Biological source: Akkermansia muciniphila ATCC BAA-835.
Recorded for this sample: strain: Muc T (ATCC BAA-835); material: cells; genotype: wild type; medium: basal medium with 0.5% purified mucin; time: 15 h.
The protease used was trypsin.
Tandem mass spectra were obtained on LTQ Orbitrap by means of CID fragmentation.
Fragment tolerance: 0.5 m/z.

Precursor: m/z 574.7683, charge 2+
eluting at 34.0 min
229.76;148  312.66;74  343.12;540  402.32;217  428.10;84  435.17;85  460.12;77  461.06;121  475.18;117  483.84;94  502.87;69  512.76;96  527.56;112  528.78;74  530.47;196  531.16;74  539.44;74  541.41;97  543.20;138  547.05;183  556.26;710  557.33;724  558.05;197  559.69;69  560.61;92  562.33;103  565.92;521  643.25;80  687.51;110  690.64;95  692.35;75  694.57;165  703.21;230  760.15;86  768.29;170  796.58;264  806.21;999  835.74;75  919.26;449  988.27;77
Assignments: 643.25: y5 | 806.21: y6 +Y | 919.26: y7 +I | 460.12: y7^2 | 229.76: b2 +ND | 343.12: b3 +I | 692.35: b6 +YDA | 565.92: prec-H2O^2
First choice: NDIYDAYFK
Match probability: 0.98
Other possibilities: nothing close
Formula: C54H73N11O17; Intensity explained: 36%; Backbone bonds with an ion: 4 of 8; Organism: Akkermansia muciniphila; Measured neutral mass: 1147.522 Da